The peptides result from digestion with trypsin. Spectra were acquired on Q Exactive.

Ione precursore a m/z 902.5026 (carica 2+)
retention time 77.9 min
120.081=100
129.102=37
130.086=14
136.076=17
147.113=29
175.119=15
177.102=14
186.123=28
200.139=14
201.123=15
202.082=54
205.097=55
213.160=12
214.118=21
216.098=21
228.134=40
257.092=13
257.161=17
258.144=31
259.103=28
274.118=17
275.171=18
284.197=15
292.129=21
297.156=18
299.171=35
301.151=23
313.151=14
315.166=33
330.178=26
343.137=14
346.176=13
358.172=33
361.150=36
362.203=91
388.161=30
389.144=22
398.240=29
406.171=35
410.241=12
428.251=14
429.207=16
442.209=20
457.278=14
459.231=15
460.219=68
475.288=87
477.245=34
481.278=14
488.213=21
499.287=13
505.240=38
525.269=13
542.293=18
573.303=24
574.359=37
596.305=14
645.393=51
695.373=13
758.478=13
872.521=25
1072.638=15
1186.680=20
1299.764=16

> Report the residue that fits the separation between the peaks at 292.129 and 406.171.
Gap: 114.042 | Match: asparagine (N) | Residue mass: 114.043

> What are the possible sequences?
FGSNVLNSINIAVLSQK
Confidence in the match: 99%

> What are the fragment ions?
120.081 -> immonium F; 129.102 -> y1-18; 130.086 -> y1-17; 147.113 -> y1; 177.102 -> a2; 186.123 -> internal NV-28; 200.139 -> internal LN-28; 201.123 -> internal SI; 202.082 -> internal SN; 205.097 -> b2; 213.160 -> internal VL; 214.118 -> internal NV; 216.098 -> internal SQ; 228.134 -> internal LN; 257.161 -> y2-18; 258.144 -> y2-17; 259.103 -> internal GSN; 274.118 -> b3-18; 275.171 -> y2; 284.197 -> internal IAV; 292.129 -> b3; 297.156 -> internal LNS-18; 299.171 -> internal NIA; 301.151 -> internal SNV; 315.166 -> internal LNS; 358.172 -> internal GSNV; 362.203 -> y3; 388.161 -> b4-18; 389.144 -> b4-17; 398.240 -> internal NIAV; 406.171 -> b4; 428.251 -> y8-17(2+); 429.207 -> internal NSIN; 457.278 -> y4-18; 475.288 -> y4; 477.245 -> a5; 488.213 -> b5-17; 505.240 -> b5; 574.359 -> y5; 645.393 -> y6; 758.478 -> y7; 872.521 -> y8; 1072.638 -> y10; 1186.680 -> y11; 1299.764 -> y12

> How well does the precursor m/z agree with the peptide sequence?
From the calculated m/z, 902.5018, an error of +0.9 ppm follows.

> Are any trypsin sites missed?
It has none.

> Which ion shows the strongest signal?
mz=120.081; ion=immonium F; description=the immonium ion of phenylalanine

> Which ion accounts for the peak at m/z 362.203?
The peak at m/z 362.203 is the ion y3, which here means the last 3 residues (SQK), charge 1+.